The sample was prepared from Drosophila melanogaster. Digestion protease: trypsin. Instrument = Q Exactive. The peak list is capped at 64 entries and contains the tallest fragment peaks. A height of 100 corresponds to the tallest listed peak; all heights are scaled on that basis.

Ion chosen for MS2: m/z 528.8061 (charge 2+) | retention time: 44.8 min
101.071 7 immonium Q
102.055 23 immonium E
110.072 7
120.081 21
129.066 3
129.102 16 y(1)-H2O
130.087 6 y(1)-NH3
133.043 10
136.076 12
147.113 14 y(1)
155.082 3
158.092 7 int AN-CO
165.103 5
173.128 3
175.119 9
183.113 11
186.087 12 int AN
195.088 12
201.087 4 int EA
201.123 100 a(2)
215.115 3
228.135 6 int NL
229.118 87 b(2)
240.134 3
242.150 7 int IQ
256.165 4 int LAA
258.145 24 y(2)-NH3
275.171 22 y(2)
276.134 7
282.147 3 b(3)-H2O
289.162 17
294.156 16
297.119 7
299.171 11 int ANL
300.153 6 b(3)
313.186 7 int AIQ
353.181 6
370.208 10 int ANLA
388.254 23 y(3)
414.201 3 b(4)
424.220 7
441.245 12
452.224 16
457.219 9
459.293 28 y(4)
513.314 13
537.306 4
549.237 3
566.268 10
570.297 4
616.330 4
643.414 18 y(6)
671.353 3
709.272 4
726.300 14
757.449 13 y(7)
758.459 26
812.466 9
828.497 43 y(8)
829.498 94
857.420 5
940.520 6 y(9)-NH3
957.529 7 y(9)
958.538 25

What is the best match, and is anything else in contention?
{"VEANLAAIQK": "high"}
Likely co-fragmented peptide: GHVYLTGEC[+57.0215]NYGGR, charge 3, m/z 528.24; its peaks: 175.119 is y(1) | 195.088 is b(2) | 289.162 is y(3) | 294.156 is b(3) | 452.224 is y(4) | 457.219 is b(4) | 566.268 is y(5) | 671.353 is b(6) | 726.300 is y(6) | 857.420 is b(8)